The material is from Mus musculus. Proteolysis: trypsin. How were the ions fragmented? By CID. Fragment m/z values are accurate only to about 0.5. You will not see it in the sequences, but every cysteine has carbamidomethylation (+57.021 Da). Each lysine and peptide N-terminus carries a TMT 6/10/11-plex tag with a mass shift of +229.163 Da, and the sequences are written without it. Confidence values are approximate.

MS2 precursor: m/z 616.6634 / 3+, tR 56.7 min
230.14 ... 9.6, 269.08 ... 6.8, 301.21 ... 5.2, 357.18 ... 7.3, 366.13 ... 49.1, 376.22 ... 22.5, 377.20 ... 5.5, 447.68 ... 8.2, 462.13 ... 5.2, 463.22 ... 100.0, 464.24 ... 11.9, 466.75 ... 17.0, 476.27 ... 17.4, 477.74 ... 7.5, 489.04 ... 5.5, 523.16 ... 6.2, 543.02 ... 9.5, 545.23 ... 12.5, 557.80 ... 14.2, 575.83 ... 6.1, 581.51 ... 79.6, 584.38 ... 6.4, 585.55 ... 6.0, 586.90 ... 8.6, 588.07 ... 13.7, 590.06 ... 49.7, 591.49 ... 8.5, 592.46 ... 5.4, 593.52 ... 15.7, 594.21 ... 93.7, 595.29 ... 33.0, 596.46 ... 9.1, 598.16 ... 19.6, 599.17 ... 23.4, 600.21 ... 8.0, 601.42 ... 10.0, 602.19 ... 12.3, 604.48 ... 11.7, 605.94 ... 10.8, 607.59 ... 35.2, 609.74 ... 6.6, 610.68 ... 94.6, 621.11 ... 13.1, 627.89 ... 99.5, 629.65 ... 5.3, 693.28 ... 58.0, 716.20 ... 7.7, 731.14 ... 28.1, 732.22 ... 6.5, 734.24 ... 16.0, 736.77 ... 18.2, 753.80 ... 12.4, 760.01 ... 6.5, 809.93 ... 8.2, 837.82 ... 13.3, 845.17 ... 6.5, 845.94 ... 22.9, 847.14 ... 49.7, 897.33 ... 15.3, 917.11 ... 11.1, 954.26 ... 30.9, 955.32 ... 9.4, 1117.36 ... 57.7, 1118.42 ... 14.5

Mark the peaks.
  376.22 y1 +K
  463.22 y2 +S
  594.21 y3 +M
  731.14 y4 +H
  447.68 y5++ +Y
  476.27 y6++ +G
  557.80 y7++ +Y
  621.11 b3 +VYE
  734.24 b4 +I
  897.33 b5 +Y
  954.26 b6 +G
  477.74 b6++
  1117.36 b7 +Y
  627.89 b8++ +H
  693.28 b9++ +M
  736.77 b10++ +S
  716.20 b4-H2O
  301.21 a1
  366.13 y4++ or y7-H2O+++
  610.68 parent-H2O+++
  377.20 y1 isotope
  595.29 y3 isotope
  732.22 y4 isotope
  955.32 b6 isotope
  1118.42 b7 isotope

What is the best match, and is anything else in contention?
VYEIYGYHMSK (confidence 99%)